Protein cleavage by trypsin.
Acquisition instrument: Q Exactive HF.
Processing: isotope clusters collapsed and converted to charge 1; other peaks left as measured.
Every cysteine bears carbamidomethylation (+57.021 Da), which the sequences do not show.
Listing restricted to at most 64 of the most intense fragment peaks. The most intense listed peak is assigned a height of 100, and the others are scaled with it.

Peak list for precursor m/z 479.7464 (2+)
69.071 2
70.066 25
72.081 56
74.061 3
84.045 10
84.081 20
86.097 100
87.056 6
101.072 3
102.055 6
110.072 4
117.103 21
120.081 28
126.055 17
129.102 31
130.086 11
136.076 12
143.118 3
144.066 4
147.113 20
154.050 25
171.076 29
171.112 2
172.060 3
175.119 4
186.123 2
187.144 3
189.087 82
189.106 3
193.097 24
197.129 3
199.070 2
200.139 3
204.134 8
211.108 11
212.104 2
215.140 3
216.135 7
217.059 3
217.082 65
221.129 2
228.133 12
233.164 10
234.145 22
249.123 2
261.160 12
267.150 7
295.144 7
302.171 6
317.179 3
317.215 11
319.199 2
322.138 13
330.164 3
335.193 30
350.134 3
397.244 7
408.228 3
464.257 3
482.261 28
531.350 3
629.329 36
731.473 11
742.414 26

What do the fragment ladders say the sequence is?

Precursor m/z = 479.7464, charge = 2+, neutral mass = 957.478 Da.

y ions in order from the C-terminus, measured from water plus a proton (19.018):
y1 147.113: +128.095 = K
y2 234.145: +87.032 = S
y3 335.193: +101.048 = T
y4 482.261: +147.068 = F
y5 629.329: +147.068 = F
y6 742.414: +113.085 = L/I
The gap from the last y ion to the whole peptide (MH+) is 216.07, which corresponds to a gap, perhaps D + T, or E + S

b ladder, read from the N-terminal end, beginning with a proton (1.007):
b2 217.082: +216.075 = a gap, perhaps D + T, or E + S
b3 330.164: +113.082 = L/I

Together the steps give [216.075 Da]LFFTSK, with each open stretch written as its mass. L stands for leucine or isoleucine, which have the same mass.

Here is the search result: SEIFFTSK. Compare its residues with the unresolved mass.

The gap of 216.075 is SE, calculated 216.075.
Total: 957.481 Da calculated, 957.478 Da from the precursor.

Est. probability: 99%
Fragment matches: 74.061 is Imm-T; 84.045 is Imm-E-18; 84.081 is Imm-K-17; 86.097 is Imm-L/I; 102.055 is Imm-E; 120.081 is Imm-F; 129.102 is y1-18; 130.086 is y1-17; 147.113 is y1; 189.087 is a2; 199.070 is b2-18; 216.135 is y2-18; 217.082 is b2; 221.129 is int. FT-28; 233.164 is int. IF-28; 234.145 is y2; 249.123 is int. FT; 261.160 is int. IF; 267.150 is int. FF-28; 295.144 is int. FF; 302.171 is a3; 317.179 is y3-18; 330.164 is b3; 335.193 is y3; 408.228 is int. IFF; 482.261 is y4; 629.329 is y5; 742.414 is y6